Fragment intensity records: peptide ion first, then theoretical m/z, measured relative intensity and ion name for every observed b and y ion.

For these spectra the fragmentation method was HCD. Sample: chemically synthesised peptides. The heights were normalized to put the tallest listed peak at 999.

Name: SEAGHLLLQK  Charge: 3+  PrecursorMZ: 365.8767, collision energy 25
147.113 190 [y1] | 217.082 320 [b2] | 241.603 10 [b5^2] |
275.171 80 [y2] | 376.245 390 [y6^2] | 388.255 130 [y3] |
404.756 240 [y7^2] | 440.274 999 [y8^2] | 482.199 30 [b5] |
501.340 170 [y4] | 504.795 120 [y9^2] | 595.283 20 [b6] |
614.424 230 [y5] | 708.367 30 [b7] | 751.482 20 [y6] |
808.504 40 [y7]

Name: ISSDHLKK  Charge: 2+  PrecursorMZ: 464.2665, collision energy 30
147.113 220 [y1] | 201.123 200 [b2] | 263.179 10 [y4^2] |
275.208 100 [y2] | 364.208 100 [y6^2] | 388.292 60 [y3] |
403.182 20 [b4] | 407.725 400 [y7^2] | 525.351 190 [y4] |
540.241 310 [b5] | 640.378 60 [y5] | 653.325 90 [b6] |
727.410 430 [y6] | 781.420 60 [b7] | 814.442 999 [y7]

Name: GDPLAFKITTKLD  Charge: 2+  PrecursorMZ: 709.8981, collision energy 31
173.056 60 [b2] | 247.129 559 [y2] | 270.108 999 [b3] |
375.224 390 [y3] | 383.193 340 [b4] | 454.230 849 [b5] |
472.266 50 [b9^2] | 476.271 210 [y4] | 518.805 110 [y9^2] |
575.348 50 [y10^2] | 577.319 270 [y5] | 586.837 130 [b11^2] |
601.298 370 [b6] | 623.874 490 [y11^2] | 643.379 959 [b12^2] |
690.403 240 [y6] | 729.393 90 [b7] | 818.498 350 [y7] |
842.477 430 [b8] | 943.525 500 [b9] | 965.567 649 [y8] |
1036.604 480 [y9] | 1044.572 250 [b10] | 1149.688 100 [y10] |
1172.667 170 [b11]

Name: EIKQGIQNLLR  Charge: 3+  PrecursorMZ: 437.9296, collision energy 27
175.119 230 [y1] | 243.134 20 [b2] | 288.203 360 [y2] |
322.198 50 [y5^2] | 401.287 290 [y3] | 515.330 999 [y4] |
535.327 340 [y9^2] | 556.309 80 [b5] | 591.870 30 [y10^2] |
643.389 649 [y5] | 669.393 40 [b6] | 813.494 50 [y7] |
941.553 30 [y8]

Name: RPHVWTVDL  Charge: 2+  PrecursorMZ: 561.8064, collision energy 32
132.102 441 [y1] | 245.648 39 [b4^2] | 247.129 986 [y2] |
254.161 726 [b2] | 338.688 545 [b5^2] | 346.197 65 [y3] |
389.211 999 [b6^2] | 391.220 260 [b3] | 438.746 130 [b7^2] |
447.245 26 [y4] | 483.756 39 [y8^2] | 490.288 895 [b4] |
496.259 493 [b8^2] | 633.324 39 [y5] | 676.368 688 [b5] |
732.393 39 [y6] | 777.415 934 [b6] | 869.452 39 [y7] |
876.484 623 [b7] | 966.504 130 [y8] | 991.511 610 [b8]

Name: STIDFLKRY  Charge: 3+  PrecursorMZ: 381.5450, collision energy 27
182.081 10 [y1] | 189.087 160 [b2] | 290.184 20 [y4^2] |
338.182 70 [y2] | 363.719 400 [y5^2] | 421.232 619 [y6^2] |
466.277 250 [y3] | 477.774 999 [y7^2] | 528.298 350 [y8^2] |
579.361 230 [y4] | 726.430 290 [y5] | 841.457 519 [y6]

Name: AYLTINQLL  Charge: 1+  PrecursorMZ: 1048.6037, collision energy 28
132.102 33 [y1] | 235.108 366 [b2] | 245.186 33 [y2] |
348.192 433 [b3] | 373.245 117 [y3] | 449.239 999 [b4] |
487.287 333 [y4] | 562.324 350 [b5] | 600.372 100 [y5] |
676.366 300 [b6] | 701.419 100 [y6] | 804.425 849 [b7] |
814.503 67 [y7] | 917.509 450 [b8]

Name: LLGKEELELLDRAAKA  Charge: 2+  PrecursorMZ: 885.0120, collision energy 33
218.150 280 [y2] | 227.175 280 [b2] | 284.197 100 [b3] |
289.187 70 [y3] | 360.224 60 [y4] | 412.292 170 [b4] |
516.325 569 [y5] | 541.334 360 [b5] | 614.848 20 [y11^2] |
631.352 320 [y6] | 670.377 370 [b6] | 679.370 90 [y12^2] |
705.404 50 [b12^2] | 740.922 50 [b13^2] | 743.417 250 [y13^2] |
744.436 500 [y7] | 771.928 809 [y14^2] | 776.441 220 [b14^2] |
783.461 160 [b7] | 828.470 380 [y15^2] | 840.488 480 [b15^2] |
857.520 639 [y8] | 912.504 190 [b8] | 986.563 769 [y9] |
1025.588 100 [b9] | 1099.647 649 [y10] | 1138.672 50 [b10] |
1228.690 749 [y11] | 1253.699 50 [b11] | 1357.732 999 [y12] |
1409.800 40 [b12] | 1480.837 30 [b13] | 1485.827 40 [y13] |
1542.849 340 [y14] | 1551.874 90 [b14] | 1655.933 30 [y15]

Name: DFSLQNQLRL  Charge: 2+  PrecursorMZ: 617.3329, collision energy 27
132.102 10 [y1] | 263.103 380 [b2] | 288.203 250 [y2] |
350.135 340 [b3] | 386.227 70 [y6^2] | 401.287 150 [y3] |
442.769 80 [y7^2] | 463.219 50 [b4] | 486.285 100 [y8^2] |
529.346 140 [y4] | 551.786 30 [b9^2] | 559.819 10 [y9^2] |
591.277 30 [b5] | 643.389 649 [y5] | 705.320 20 [b6] |
771.447 999 [y6] | 833.379 40 [b7] | 884.531 390 [y7] |
946.463 40 [b8] | 971.563 819 [y8]

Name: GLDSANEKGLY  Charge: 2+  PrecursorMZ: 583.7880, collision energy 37
171.113 999 [b2] | 182.081 859 [y1] | 286.140 340 [b3] |
295.165 80 [y2] | 352.187 10 [y3] | 373.172 70 [b4] |
444.209 40 [b5] | 480.282 629 [y4] | 558.252 30 [b6] |
609.324 140 [y5] | 687.294 60 [b7] | 723.367 190 [y6] |
794.404 140 [y7] | 815.389 220 [b8] | 872.411 270 [b9] |
881.436 130 [y8] | 985.495 50 [b10] | 996.463 160 [y9]

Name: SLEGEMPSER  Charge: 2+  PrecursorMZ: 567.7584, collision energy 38
175.119 999 [y1] | 201.123 526 [b2] | 304.162 105 [y2] |
330.166 35 [b3] | 391.194 88 [y3] | 488.246 981 [y4] |
619.287 701 [y5] | 748.329 140 [y6] | 805.351 946 [y7] |
934.393 719 [y8]

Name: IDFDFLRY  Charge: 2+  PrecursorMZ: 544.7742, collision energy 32
182.081 20 [y1] | 229.118 340 [b2] | 338.182 80 [y2] |
376.187 20 [b3] | 451.266 120 [y3] | 491.214 20 [b4] |
598.335 559 [y4] | 713.362 450 [y5] | 860.430 999 [y6] |
975.457 939 [y7]